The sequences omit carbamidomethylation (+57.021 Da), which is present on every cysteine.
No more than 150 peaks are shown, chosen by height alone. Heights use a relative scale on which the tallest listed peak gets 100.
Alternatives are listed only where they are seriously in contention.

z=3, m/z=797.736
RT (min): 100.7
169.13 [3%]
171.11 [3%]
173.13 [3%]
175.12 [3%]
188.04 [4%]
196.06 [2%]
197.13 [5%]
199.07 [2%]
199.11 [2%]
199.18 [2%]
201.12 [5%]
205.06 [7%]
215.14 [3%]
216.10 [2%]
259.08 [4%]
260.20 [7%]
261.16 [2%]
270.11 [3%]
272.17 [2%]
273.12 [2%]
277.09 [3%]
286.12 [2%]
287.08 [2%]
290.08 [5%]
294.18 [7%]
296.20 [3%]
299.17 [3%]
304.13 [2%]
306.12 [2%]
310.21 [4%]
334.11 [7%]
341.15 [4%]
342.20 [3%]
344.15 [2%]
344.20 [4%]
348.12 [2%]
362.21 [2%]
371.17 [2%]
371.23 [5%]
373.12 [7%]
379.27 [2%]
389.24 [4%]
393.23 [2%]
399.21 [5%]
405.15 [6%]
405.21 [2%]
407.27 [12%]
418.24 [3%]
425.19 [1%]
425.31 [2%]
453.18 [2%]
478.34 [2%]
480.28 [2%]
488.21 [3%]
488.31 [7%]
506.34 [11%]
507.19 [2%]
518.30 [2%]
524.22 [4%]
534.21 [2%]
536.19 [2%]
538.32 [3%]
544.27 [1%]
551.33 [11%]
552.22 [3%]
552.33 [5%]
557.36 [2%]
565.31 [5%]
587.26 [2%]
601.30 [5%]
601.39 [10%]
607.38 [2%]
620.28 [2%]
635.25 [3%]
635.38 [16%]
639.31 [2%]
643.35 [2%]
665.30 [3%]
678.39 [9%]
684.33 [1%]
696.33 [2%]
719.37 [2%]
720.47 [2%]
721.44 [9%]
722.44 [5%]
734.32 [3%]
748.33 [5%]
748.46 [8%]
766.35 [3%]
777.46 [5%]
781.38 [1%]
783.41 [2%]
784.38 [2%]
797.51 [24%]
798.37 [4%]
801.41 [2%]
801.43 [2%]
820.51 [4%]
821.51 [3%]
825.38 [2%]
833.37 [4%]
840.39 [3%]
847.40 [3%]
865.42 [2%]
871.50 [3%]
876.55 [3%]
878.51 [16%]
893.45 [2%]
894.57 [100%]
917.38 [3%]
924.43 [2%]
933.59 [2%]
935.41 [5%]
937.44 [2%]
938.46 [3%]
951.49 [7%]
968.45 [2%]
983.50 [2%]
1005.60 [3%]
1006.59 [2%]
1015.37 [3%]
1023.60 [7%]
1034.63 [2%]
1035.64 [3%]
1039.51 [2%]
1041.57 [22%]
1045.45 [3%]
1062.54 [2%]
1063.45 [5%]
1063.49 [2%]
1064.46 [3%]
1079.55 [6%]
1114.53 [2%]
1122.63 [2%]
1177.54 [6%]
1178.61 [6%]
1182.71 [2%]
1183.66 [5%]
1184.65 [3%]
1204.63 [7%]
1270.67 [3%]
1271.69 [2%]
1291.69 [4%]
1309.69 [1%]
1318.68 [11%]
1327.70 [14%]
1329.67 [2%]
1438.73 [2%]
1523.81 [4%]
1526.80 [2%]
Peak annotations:
- y2, 260.20
- y3, 389.24
- y4, 488.31
- y5, 601.39
- y8, 894.57
- y9, 1023.60
- y10, 1183.66
- y11, 1270.67
- y12, 1327.70
- y14, 1526.80
- b2, 205.06
- b3, 334.11
- b4, 405.15
- b5, 552.22
- b6, 665.30
- b7, 766.35
- b8, 865.42
- y3-H2O, 371.23
- y8-H2O, 876.55
- y9-H2O, 1005.60
- y12-H2O, 1309.69
- y13-NH3, 1438.73
- y13-H2O^2, 719.37
- b3-CH4SO, 270.11
- b4-CH4SO, 341.15
- b5-H2O, 534.21
- b6-CH4SO, 601.30
- b7-H2O, 748.33
- b8-H2O, 847.40
- a3, 306.12
- a5, 524.22
- int. QGS, 273.12
- int. PPV, 294.18
- int. VAQ, 299.17
- int. PVL, 310.21
- int. LVE, 342.20
- int. AQGS, 344.15
- int. FLT-H2O, 344.20
- int. M[Oxidation]EA, 348.12
- int. FLT, 362.21
- int. PPVL, 407.27
- int. PPVLV, 506.34
- int. PVLVE, 538.32
- int. PPVLVE, 635.38
ID: GM[Oxidation]EAFLTVAQGSCEPPVLVELK (very strong, 99%)
PTMs: oxidation on M2
Chemical formula: C105H171N25O34S2
Bonds covered: 16 of 21
Protein: Cytosol aminopeptidase (g.14109, A0A1B6FE83)
Observed mass: 2390.186 Da
Order taken from the database: G1-M2, A9-Q10, P15-V17, L21-K22
Probably co-isolated: EM[Oxidation]NYYTVLFGVSR (2+), giving y1 175.12, b2 277.09, y4 418.24, y5 565.31, y6 678.39, y7 777.46, y8 878.51, y9 1041.57, y10 1204.63, y11 1318.68

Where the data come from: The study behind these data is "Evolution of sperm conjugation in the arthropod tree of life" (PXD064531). The digest was prepared with trypsin. Instrument for these spectra: Orbitrap Fusion Lumos.